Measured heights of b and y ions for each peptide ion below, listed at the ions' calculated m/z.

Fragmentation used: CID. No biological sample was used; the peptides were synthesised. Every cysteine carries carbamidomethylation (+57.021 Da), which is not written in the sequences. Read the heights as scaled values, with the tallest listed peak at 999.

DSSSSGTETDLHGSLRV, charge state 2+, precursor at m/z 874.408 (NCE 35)
    (274.187 | 40) "y(2)+"
    (387.271 | 70) "y(3)+"
    (448.751 | 10) "y(8)++"
    (464.162 | 10) "b(5)+"
    (474.303 | 140) "y(4)+"
    (499.275 | 20) "y(9)++"
    (521.184 | 20) "b(6)+"
    (531.325 | 879) "y(5)+"
    (563.796 | 20) "y(10)++"
    (614.320 | 60) "y(11)++"
    (622.231 | 40) "b(7)+"
    (637.760 | 20) "b(13)++"
    (642.831 | 160) "y(12)++"
    (668.384 | 789) "y(6)+"
    (681.276 | 10) "b(14)++"
    (686.347 | 290) "y(13)++"
    (729.863 | 270) "y(14)++"
    (737.818 | 20) "b(15)++"
    (751.274 | 70) "b(8)+"
    (773.379 | 300) "y(15)++"
    (781.468 | 739) "y(7)+"
    (815.869 | 679) "b(16)++"
    (816.895 | 999) "y(16)++"
    (852.322 | 90) "b(9)+"
    (896.495 | 290) "y(8)+"
    (967.349 | 120) "b(10)+"
    (997.543 | 549) "y(9)+"
    (1080.433 | 90) "b(11)+"
    (1126.585 | 330) "y(10)+"
    (1217.492 | 500) "b(12)+"
    (1227.633 | 160) "y(11)+"
    (1274.513 | 120) "b(13)+"
    (1284.654 | 240) "y(12)+"
    (1361.545 | 50) "b(14)+"
    (1371.686 | 110) "y(13)+"
    (1458.718 | 30) "y(14)+"
    (1474.629 | 50) "b(15)+"

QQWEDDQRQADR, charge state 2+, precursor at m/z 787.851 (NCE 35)
    (257.124 | 20) "b(2)+"
    (290.146 | 41) "y(2)+"
    (361.183 | 61) "y(3)+"
    (387.204 | 734) "y(6)++"
    (444.718 | 428) "y(7)++"
    (489.242 | 102) "y(4)+"
    (502.231 | 245) "y(8)++"
    (543.734 | 734) "b(8)++"
    (566.753 | 999) "y(9)++"
    (572.246 | 41) "b(4)+"
    (643.281 | 20) "b(10)++"
    (645.343 | 41) "y(5)+"
    (659.792 | 163) "y(10)++"
    (687.273 | 102) "b(5)+"
    (700.795 | 41) "b(11)++"
    (723.821 | 612) "y(11)++"
    (773.401 | 877) "y(6)+"
    (802.300 | 143) "b(6)+"
    (888.428 | 428) "y(7)+"
    (1003.455 | 122) "y(8)+"
    (1086.460 | 41) "b(8)+"
    (1285.556 | 41) "b(10)+"
    (1400.583 | 408) "b(11)+"

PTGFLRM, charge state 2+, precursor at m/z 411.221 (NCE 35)
    (150.058 | 20) "y(1)+"
    (199.108 | 230) "b(2)+"
    (256.129 | 20) "b(3)+"
    (306.159 | 40) "y(2)+"
    (336.695 | 140) "b(6)++"
    (362.694 | 20) "y(6)++"
    (403.198 | 40) "b(4)+"
    (419.243 | 100) "y(3)+"
    (516.282 | 20) "b(5)+"
    (566.312 | 70) "y(4)+"
    (623.333 | 999) "y(5)+"
    (672.383 | 20) "b(6)+"
    (724.381 | 390) "y(6)+"